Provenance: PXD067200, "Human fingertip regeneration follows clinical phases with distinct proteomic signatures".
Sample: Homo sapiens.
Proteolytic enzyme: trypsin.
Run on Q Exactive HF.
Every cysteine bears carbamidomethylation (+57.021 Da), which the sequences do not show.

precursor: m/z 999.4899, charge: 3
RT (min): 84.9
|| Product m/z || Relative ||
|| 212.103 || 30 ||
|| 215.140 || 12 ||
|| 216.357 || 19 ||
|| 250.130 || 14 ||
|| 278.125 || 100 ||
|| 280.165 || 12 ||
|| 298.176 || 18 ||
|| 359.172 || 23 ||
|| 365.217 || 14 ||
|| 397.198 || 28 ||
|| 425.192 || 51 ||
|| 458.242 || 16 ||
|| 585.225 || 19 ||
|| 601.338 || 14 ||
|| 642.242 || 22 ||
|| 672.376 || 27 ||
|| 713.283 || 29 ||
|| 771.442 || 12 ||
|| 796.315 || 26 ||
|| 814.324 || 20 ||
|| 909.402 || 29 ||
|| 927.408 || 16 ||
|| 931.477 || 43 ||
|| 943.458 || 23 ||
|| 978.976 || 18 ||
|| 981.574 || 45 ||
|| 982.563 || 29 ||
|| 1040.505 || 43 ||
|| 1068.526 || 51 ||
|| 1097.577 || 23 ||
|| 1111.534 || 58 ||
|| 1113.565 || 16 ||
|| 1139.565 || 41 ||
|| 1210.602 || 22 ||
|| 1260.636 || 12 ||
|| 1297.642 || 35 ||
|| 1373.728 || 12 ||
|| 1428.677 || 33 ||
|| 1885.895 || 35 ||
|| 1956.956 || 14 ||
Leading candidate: (+26)-GGHFCGATLIAPNFVMSAAHCVANVNVR
Estimated confidence: highly likely, 90%
Modifications: an acetaldehyde adduct on the N-terminus
Monoisotopic mass: 2995.4368 Da
Precursor error: +3.7 ppm
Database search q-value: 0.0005
Protein match: Neutrophil elastase (ELANE, P08246)
Protein positions: 51-78
Neutral mass: 2995.448 Da
Order taken from the database: G1-H3, P12-V15, N24-R28
Assigned peaks:
mz,ion
278.125,b3
1111.534,b11
425.192,b4
1068.526,y9
1040.505,b10
931.477,y8
1139.565,y10
1885.895,y17
1297.642,y12
1428.677,y13
212.103,internal PN
713.283,b7
909.402,b9-H2O
397.198,a4
672.376,y6
796.315,b8-H2O
943.458,y17^2
359.172,internal PNF
1210.602,y11
642.242,b6
814.324,b8
585.225,b5
978.976,y18^2
927.408,b9
601.338,y5
1956.956,y18
250.130,a3
771.442,y7
215.140,internal TL